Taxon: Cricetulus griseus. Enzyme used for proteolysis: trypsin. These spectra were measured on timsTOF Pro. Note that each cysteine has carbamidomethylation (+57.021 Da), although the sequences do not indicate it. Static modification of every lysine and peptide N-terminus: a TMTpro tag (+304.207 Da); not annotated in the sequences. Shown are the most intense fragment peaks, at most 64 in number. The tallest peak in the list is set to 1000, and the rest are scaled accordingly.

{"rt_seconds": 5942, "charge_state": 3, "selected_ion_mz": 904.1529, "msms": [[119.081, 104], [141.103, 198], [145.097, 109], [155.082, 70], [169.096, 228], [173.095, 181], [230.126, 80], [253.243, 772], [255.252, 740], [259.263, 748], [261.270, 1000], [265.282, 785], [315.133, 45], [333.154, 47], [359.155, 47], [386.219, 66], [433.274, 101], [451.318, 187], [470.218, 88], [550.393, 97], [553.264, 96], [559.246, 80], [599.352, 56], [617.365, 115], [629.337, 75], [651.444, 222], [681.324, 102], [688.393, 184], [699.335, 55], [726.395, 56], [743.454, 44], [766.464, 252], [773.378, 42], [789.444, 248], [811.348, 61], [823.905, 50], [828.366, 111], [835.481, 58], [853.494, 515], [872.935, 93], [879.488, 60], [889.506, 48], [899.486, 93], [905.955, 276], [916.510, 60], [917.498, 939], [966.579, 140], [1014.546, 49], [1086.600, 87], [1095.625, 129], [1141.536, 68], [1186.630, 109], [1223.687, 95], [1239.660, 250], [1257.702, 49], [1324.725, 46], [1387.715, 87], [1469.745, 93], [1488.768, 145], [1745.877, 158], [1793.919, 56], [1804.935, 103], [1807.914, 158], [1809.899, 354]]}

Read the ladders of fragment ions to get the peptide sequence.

At charge 3+, a precursor m/z of 904.1529 gives a neutral mass of 2709.437 Da.

Beginning at water plus a proton (19.018), read the y ions from the C-terminus:
y1 451.318: +432.300 = K(+304.21)
y2 550.393: +99.075 = V
y3 651.444: +101.051 = T
y4 766.464: +115.020 = D
y5 853.494: +87.030 = S
y6 966.579: +113.085 = L/I
y7 1095.625: +129.046 = E
y8 1223.687: +128.062 = Q
y9 1324.725: +101.038 = T
MH+ minus the last y ion: 1385.72 = an unassigned stretch

Take a proton (1.007) as the start and read the b series from the N-terminus:
b? 433.274: +432.267 = a gap that may be Q, or A + G, after taking off the terminal +304.21 (this step gives no order)
b? 617.365: +184.091 = a gap that may be P + S (this step gives no order)
b? 688.393: +71.028 = A
b? 789.444: +101.051 = T
b? 917.498: +128.054 = Q
b? 1014.546: +97.048 = P
b? 1186.630: +172.084 = a gap that may be A + T (this step gives no order)

The complement of y 1324.725 lies 200.10 from b 1186.630: a gap that may be A + E, or L/I + S, or T + V (this step gives no order)

The steps fix <432.267><184.091>ATQP<172.084><200.10>TQELSDTVK, where a mass stands for residues that they leave open. Read L as L or I.

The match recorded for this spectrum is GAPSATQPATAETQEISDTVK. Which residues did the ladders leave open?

432.267 Da is [TMTpro]-GA, whose residues add up to 432.266.
184.091 Da is PS, whose residues add up to 184.085.
172.084 Da is AT, whose residues add up to 172.085.
200.10 Da is AE, whose residues add up to 200.080.
Calculated mass 2709.432 Da; observed 2709.437 Da.

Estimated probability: 0.99
Identified fragments:
- 359.155: internal ETQ
- 433.274: b2
- 451.318: y1
- 550.393: y2
- 599.352: b4-H2O
- 617.365: b4
- 651.444: y3
- 688.393: b5
- 766.464: y4
- 789.444: b6
- 835.481: y5-H2O
- 853.494: y5
- 889.506: a7
- 899.486: b7-H2O
- 917.498: b7
- 966.579: y6
- 1014.546: b8
- 1095.625: y7
- 1186.630: b10
- 1223.687: y8
- 1239.660: b11-H2O
- 1324.725: y9
- 1469.745: b13-H2O
- 1793.919: y14